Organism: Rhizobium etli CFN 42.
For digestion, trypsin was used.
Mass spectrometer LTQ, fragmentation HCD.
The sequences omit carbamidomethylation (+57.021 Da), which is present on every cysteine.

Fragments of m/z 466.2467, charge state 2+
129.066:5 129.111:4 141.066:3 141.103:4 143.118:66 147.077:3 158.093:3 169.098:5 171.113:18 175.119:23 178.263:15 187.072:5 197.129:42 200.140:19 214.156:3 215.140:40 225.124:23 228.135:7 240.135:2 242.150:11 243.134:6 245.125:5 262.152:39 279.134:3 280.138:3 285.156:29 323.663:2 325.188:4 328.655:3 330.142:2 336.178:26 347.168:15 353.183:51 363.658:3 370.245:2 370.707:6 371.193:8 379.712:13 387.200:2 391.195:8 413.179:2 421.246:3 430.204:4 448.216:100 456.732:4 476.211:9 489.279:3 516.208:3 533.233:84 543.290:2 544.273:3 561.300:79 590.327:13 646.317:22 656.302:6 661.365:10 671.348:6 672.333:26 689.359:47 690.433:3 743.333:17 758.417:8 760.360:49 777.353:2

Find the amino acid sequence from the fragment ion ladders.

The precursor ion at m/z 466.2467 carries charge 2+, so its neutral mass is 930.479 Da.

y ladder as read from the C-terminus, with water plus a proton (19.018) as the base:
y1 175.119: +156.101 = R
y2 262.152: +87.033 = S
y3 391.195: +129.043 = E
y4 448.216: +57.021 = G
y5 561.300: +113.084 = L/I
y6 689.359: +128.059 = Q
The whole peptide (MH+) lies 242.13 above the last y ion, matching possibly E + L/I, or K + N (order not shown)

From a start of one proton (1.007), the b ions read from the N-terminal end:
b2 243.134: +242.127 = possibly E + L/I, or K + N (order not shown)
b3 371.193: +128.059 = Q

Putting the steps together: [gap 242.127]QLGESR. This is not a full sequence. L = Leu or Ile.

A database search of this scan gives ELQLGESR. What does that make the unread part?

- EL: calculated 242.127, observed 242.127
The peptide's calculated mass is 930.477 Da.

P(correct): 99%
Ion assignments:
175.119 → y1
262.152 → y2
391.195 → y3
448.216 → y4
561.300 → y5
689.359 → y6
243.134 → b2
371.193 → b3
158.093 → y1-NH3
245.125 → y2-NH3
430.204 → y4-H2O
543.290 → y5-H2O
544.273 → y5-NH3
671.348 → y6-H2O
672.333 → y6-NH3
336.178 → y6-H2O(2+)
225.124 → b2-H2O
353.183 → b3-H2O
215.140 → a2
187.072 → internal-GE
214.156 → internal-LQ-CO
242.150 → internal-LQ
Another precursor seems to contribute: GINLGEGDR (2+, m/z 465.74): b2 171.113, b3 285.156, y3 347.168, y4 476.211, y5 533.233, y6 646.317, y7 760.360